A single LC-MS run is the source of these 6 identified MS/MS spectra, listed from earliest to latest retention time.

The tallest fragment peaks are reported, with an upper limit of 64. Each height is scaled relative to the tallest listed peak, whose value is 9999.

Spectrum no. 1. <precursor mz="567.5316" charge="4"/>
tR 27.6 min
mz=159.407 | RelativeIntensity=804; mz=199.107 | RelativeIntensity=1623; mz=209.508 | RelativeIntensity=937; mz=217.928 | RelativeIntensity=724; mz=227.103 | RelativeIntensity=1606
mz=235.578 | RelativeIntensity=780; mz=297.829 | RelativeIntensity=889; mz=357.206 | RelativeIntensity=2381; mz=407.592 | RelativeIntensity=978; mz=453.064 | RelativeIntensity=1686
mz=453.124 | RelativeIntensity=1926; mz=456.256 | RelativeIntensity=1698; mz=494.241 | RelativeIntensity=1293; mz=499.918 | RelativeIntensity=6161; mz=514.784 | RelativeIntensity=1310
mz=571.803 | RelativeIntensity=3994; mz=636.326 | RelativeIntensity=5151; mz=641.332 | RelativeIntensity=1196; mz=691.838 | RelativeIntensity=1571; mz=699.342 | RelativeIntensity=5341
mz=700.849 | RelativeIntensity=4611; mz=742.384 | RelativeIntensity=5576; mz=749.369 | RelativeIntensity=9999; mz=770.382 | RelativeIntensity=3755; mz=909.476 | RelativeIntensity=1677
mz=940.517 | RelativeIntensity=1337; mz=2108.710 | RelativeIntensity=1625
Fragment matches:
456.256 → y4
357.206 → y6^2+
514.784 → y9^2+
571.803 → y10^2+
636.326 → y11^2+
700.849 → y12^2+
749.369 → y13^2+
499.918 → y13^3+
699.342 → b7
770.382 → b8
691.838 → y12-H2O^2+
742.384 → a8
199.107 → internal PE-CO
227.103 → internal PE
Rank 1: VRGEAEGAPEENSVETRPSPR, probability 90%
Share of listed intensity explained: 78%
Observed mass: 2266.097 Da
Order not fixed by the main ion series: V1-G7, S13-E15, T16-R17, P18-R21

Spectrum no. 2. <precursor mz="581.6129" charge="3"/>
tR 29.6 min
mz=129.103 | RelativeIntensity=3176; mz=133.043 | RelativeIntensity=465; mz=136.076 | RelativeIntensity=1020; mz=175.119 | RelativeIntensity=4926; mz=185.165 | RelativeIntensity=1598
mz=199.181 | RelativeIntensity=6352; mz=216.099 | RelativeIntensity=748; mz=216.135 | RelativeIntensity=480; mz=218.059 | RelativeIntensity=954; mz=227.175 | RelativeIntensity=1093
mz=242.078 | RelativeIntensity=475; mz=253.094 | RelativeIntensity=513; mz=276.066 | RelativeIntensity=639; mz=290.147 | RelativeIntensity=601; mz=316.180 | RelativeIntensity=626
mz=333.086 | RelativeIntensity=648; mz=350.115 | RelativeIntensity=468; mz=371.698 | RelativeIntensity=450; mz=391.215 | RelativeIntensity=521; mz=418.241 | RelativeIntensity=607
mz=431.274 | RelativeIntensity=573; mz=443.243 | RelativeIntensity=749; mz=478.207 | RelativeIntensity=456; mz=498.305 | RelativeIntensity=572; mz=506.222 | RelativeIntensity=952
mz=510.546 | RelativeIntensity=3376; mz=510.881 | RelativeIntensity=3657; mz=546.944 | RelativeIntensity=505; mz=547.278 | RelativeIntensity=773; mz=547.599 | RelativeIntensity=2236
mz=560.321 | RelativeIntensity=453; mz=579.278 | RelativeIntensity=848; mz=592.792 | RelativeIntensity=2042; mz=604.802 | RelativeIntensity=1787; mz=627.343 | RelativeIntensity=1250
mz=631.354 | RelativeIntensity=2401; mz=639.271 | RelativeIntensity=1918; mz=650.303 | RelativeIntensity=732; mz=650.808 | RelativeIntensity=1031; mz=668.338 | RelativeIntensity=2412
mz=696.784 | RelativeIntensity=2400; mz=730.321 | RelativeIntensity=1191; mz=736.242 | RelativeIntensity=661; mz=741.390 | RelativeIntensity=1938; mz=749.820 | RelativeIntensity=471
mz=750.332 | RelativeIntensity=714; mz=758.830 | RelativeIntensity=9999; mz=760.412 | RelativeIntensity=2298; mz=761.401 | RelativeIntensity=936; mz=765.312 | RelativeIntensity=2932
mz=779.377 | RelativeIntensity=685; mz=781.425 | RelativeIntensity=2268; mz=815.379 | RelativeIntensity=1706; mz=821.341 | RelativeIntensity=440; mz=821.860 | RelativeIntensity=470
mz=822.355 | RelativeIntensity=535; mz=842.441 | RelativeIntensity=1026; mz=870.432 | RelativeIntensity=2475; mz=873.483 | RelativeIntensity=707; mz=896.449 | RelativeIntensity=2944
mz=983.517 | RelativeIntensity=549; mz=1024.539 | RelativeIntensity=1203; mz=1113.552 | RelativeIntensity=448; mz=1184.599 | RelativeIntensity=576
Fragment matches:
175.119 → y1
290.147 → y2
418.241 → y3
668.338 → y5
781.425 → y6
391.215 → y6^2+
896.449 → y7
1024.539 → y8
592.792 → y9^2+
650.303 → y10^2+
730.321 → y11^2+
758.830 → y12^2+
506.222 → y12^3+
815.379 → y13^2+
227.175 → b2
749.820 → y12-H2O^2+
199.181 → a2
218.059 → internal GC[+57.0215]
276.066 → internal C[+57.0215]D
333.086 → internal GC[+57.0215]D
133.043 → immonium C(cam)
136.076 → immonium Y
650.808 → y10^2+ 13C
Rank 1: LIGC[+57.0215]DC[+57.0215]KDLSYKDR, probability 99%
Share of listed intensity explained: 47%
Observed mass: 1741.817 Da
Order not fixed by the main ion series: S10-Y11

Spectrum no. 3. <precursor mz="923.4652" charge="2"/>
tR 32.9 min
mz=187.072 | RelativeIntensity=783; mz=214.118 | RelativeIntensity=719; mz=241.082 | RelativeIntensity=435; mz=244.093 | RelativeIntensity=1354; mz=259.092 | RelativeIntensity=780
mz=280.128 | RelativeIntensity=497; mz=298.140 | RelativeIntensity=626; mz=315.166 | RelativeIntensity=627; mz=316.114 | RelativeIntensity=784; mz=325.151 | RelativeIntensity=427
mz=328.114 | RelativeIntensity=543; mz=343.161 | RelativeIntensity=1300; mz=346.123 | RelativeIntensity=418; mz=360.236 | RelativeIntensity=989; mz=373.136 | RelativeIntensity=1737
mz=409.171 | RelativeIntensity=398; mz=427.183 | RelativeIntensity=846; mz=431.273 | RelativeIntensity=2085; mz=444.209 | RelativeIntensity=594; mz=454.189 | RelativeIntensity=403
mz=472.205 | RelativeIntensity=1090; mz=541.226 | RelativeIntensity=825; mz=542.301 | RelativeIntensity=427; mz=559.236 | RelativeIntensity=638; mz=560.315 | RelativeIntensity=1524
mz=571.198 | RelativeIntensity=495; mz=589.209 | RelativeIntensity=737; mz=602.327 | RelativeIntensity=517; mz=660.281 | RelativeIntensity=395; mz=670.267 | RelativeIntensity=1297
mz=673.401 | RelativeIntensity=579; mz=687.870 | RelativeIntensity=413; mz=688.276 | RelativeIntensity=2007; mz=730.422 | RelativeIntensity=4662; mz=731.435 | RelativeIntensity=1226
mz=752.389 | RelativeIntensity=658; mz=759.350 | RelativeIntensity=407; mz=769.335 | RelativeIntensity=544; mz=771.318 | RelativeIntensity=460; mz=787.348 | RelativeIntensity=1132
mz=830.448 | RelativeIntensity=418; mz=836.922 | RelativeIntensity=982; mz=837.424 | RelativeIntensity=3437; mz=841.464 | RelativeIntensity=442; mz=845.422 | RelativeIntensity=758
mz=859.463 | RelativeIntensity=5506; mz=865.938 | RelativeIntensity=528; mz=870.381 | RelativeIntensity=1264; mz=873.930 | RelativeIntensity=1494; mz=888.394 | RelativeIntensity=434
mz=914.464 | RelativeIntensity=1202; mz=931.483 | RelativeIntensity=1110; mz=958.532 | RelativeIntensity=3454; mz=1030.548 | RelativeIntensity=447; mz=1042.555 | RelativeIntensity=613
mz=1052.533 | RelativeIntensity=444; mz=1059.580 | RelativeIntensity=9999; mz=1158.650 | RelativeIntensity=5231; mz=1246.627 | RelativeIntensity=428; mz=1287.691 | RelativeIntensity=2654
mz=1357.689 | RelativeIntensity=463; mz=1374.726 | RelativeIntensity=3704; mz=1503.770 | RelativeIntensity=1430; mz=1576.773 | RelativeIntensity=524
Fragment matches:
360.236 → y3
431.273 → y4
560.315 → y5
673.401 → y6
730.422 → y7
859.463 → y8
958.532 → y9
1059.580 → y10
1158.650 → y11
1287.691 → y12
1374.726 → y13
687.870 → y13^2+
1503.770 → y14
752.389 → y14^2+
845.422 → y16^2+
873.930 → y17^2+
214.118 → b3
343.161 → b4
472.205 → b5
559.236 → b6
688.276 → b7
787.348 → b8
888.394 → b9
542.301 → y5-H2O
1042.555 → y10-NH3
1357.689 → y13-NH3
325.151 → b4-H2O
454.189 → b5-H2O
541.226 → b6-H2O
670.267 → b7-H2O
769.335 → b8-H2O
870.381 → b9-H2O
315.166 → a4
444.209 → a5
660.281 → a7
759.350 → a8
914.464 → precursor-H2O^2+
187.072 → internal GE
241.082 → internal EE-H2O
244.093 → internal GGE
259.092 → internal EE
316.114 → internal GEE
328.114 → internal EES-H2O
346.123 → internal EES
373.136 → internal GGEE
Rank 1: VGGEESEVTVEGLEAGRK, probability 99%
Share of listed intensity explained: 83%
Observed mass: 1844.916 Da
Order not fixed by the main ion series: G16-K18

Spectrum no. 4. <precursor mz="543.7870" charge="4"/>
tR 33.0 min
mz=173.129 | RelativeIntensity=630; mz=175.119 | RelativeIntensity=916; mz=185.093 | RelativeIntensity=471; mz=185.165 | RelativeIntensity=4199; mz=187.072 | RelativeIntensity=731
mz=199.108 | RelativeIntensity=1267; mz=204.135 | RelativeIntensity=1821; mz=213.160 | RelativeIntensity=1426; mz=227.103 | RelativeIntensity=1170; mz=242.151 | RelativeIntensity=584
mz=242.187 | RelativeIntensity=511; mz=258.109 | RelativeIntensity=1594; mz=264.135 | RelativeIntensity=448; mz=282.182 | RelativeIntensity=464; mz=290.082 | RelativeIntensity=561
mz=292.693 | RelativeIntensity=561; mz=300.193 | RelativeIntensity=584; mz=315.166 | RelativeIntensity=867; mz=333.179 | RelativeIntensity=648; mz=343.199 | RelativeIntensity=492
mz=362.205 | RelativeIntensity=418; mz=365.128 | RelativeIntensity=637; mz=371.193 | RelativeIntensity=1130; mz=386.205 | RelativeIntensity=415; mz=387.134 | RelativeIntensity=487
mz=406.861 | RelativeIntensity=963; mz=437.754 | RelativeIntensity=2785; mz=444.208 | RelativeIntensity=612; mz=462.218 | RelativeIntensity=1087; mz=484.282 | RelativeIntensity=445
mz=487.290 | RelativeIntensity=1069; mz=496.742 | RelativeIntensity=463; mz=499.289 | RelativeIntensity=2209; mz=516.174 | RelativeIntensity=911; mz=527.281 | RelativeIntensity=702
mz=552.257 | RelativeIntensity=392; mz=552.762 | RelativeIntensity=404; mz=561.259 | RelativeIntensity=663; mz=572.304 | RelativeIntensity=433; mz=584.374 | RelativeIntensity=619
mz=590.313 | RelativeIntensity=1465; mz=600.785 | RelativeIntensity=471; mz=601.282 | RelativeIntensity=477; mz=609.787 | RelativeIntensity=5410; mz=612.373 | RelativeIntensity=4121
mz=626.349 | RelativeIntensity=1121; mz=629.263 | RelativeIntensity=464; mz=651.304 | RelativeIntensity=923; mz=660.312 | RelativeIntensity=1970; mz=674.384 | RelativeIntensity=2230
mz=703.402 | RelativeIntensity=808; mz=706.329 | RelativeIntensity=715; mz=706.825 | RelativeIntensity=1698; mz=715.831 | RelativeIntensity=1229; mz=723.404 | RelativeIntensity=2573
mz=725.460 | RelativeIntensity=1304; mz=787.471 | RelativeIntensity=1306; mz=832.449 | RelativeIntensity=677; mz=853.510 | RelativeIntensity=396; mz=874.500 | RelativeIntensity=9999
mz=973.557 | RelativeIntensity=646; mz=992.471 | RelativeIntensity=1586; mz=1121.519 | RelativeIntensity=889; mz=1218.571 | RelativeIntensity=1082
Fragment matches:
204.135 → y2
333.179 → y3
462.218 → y4
590.313 → y5
703.402 → y6
832.449 → y7
992.471 → y8
496.742 → y8^2+
1121.519 → y9
561.259 → y9^2+
1218.571 → y10
609.787 → y10^2+
406.861 → y10^3+
660.312 → y11^2+
242.187 → b2
499.289 → b5
612.373 → b6
725.460 → b7
853.510 → b8
315.166 → y3-H2O
444.208 → y4-H2O
572.304 → y5-H2O
343.199 → y6-H2O^2+
552.257 → y9-H2O^2+
600.785 → y10-H2O^2+
601.282 → y10-NH3^2+
651.304 → y11-H2O^2+
715.831 → y12-NH3^2+
282.182 → b3-NH3
584.374 → a6
187.072 → internal GE
199.108 → internal TP
227.103 → internal PE
242.151 → internal LQ
258.109 → internal GEA
290.082 → internal EC[+57.0215]
371.193 → internal GEAL
386.205 → internal KGEA
387.134 → internal PEC[+57.0215]
516.174 → internal PEC[+57.0215]E
629.263 → internal PEC[+57.0215]EI
552.762 → y9-H2O^2+ 13C
Rank 1: LKGEALLQTPEC[+57.0215]EIKEEGK, probability 99%
Share of listed intensity explained: 56%
Observed mass: 2171.119 Da
Order not fixed by the main ion series: L1-K2, G3-A5, G18-K19

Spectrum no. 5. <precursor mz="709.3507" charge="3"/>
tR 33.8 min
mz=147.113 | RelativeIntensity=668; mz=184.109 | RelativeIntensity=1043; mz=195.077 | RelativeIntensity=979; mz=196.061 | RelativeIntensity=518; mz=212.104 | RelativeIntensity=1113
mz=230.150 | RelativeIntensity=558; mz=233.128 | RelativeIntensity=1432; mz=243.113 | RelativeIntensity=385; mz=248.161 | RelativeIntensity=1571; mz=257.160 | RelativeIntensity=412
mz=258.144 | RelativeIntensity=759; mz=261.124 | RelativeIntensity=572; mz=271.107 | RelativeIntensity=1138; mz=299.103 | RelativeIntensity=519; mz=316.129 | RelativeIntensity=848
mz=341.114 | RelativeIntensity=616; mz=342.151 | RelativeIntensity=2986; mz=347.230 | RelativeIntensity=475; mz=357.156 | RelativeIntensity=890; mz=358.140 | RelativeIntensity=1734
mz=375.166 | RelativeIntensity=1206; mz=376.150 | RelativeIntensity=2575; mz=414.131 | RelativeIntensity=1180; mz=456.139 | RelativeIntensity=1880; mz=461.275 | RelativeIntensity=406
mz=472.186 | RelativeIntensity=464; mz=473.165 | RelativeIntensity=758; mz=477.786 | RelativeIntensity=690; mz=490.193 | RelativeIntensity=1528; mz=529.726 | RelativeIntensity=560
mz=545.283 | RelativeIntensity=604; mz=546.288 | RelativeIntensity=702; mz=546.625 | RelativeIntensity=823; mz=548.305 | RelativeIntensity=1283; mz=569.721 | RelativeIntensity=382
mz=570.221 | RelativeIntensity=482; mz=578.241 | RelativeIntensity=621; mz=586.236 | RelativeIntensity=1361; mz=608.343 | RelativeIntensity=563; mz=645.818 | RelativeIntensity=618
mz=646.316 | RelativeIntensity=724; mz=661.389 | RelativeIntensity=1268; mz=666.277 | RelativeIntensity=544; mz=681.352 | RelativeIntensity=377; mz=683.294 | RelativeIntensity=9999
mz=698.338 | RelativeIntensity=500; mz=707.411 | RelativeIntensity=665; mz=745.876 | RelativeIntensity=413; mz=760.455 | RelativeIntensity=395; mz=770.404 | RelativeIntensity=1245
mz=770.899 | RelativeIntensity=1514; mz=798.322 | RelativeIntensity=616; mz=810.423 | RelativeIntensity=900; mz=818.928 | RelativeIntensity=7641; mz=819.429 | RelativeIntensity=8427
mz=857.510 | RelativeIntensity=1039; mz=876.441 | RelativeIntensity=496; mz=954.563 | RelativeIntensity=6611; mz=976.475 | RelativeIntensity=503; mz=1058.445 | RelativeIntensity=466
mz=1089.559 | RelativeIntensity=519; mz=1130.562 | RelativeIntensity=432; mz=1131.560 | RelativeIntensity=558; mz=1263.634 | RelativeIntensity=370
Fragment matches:
147.113 → y1
248.161 → y2
347.230 → y3
461.275 → y4
548.305 → y5
661.389 → y6
760.455 → y7
857.510 → y8
954.563 → y9
477.786 → y9^2+
770.404 → y14^2+
818.928 → y15^2+
876.441 → y16^2+
212.104 → b2
375.166 → b3
490.193 → b4
230.150 → y2-H2O
810.423 → y15-NH3^2+
195.077 → b2-NH3
357.156 → b3-H2O
358.140 → b3-NH3
472.186 → b4-H2O
473.165 → b4-NH3
570.221 → b5-NH3
184.109 → a2
233.128 → internal PY-CO
261.124 → internal PY
376.150 → internal PYD
608.343 → internal PPVISN
683.294 → internal PPGRC[+57.0215]D
770.899 → y14^2+ 13C
819.429 → y15^2+ 13C
Rank 1: NPYDPPGRC[+57.0215]DPPVISNVTK, probability 99%
Share of listed intensity explained: 72%
Observed mass: 2125.030 Da
Order not fixed by the main ion series: N1-P2, P6-D10

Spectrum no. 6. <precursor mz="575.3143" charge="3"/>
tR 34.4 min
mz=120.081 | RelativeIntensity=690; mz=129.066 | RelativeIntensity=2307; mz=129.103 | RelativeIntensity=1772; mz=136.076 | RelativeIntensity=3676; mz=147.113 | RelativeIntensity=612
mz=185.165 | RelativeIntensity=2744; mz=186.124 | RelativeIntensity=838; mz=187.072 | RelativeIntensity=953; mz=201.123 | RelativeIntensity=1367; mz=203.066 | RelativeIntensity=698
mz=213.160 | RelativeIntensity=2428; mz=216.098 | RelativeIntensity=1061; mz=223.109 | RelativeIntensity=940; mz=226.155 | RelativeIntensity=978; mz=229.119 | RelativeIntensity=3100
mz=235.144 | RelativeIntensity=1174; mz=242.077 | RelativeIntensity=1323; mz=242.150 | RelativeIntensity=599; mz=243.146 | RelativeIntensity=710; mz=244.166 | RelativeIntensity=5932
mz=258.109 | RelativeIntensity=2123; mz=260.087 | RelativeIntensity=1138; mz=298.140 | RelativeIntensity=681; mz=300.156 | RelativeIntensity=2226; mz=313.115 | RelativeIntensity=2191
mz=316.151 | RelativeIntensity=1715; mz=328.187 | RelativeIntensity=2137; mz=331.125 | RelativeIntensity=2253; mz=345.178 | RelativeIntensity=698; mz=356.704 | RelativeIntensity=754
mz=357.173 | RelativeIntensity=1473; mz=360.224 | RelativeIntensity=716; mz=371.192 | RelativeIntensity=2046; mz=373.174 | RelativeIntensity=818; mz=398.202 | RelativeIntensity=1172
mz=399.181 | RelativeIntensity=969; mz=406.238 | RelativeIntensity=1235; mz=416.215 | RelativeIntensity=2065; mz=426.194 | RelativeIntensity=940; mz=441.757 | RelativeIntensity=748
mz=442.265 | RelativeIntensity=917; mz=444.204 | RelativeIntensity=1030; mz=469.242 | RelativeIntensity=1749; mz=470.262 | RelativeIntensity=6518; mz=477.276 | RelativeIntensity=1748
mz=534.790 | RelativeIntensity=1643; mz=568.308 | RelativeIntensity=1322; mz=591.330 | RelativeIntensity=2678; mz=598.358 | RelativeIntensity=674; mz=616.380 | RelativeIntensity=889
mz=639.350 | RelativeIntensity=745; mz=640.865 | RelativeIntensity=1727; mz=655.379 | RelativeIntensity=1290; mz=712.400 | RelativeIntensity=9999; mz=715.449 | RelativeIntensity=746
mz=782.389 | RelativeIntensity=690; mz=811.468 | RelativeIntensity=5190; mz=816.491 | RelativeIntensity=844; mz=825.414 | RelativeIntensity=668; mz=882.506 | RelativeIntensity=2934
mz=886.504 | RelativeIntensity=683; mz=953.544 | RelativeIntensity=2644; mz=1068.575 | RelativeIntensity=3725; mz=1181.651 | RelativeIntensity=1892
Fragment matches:
147.113 → y1
244.166 → y2
470.262 → y4
598.358 → y5
655.379 → y6
712.400 → y7
356.704 → y7^2+
811.468 → y8
406.238 → y8^2+
882.506 → y9
441.757 → y9^2+
953.544 → y10
477.276 → y10^2+
1068.575 → y11
534.790 → y11^2+
1181.651 → y12
591.330 → y12^2+
640.865 → y13^2+
129.066 → b2
216.098 → b3
331.125 → b4
129.103 → y1-H2O
226.155 → y2-H2O
313.115 → b4-H2O
185.165 → internal LV-CO
186.124 → internal GK
187.072 → internal DA
201.123 → internal DL-CO
203.066 → internal SD
213.160 → internal LV
229.119 → internal DL
242.077 → internal GSD-H2O
242.150 → internal AAV
243.146 → internal GGK
258.109 → internal DAA
260.087 → internal GSD
298.140 → internal SDL-H2O
300.156 → internal LDA
316.151 → internal SDL
328.187 → internal DLV
371.192 → internal LDAA
373.174 → internal GSDL
Rank 1: AGSDLVLDAAVGGKPEPK, probability 99%
Share of listed intensity explained: 78%
Observed mass: 1722.921 Da
Order not fixed by the main ion series: A1-G2, P15-E16

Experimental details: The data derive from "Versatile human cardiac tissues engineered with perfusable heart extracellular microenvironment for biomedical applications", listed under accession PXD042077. Origin (species): Sus scrofa domesticus. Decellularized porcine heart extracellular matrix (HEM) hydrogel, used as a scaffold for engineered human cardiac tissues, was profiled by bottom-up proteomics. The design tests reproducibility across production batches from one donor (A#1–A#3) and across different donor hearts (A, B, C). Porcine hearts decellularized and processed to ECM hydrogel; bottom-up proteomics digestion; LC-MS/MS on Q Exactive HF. Sample conditions: material: decellularized heart extracellular matrix hydrogel. Cleavage enzyme: trypsin. MS/MS on Q Exactive HF, fragmentation by HCD.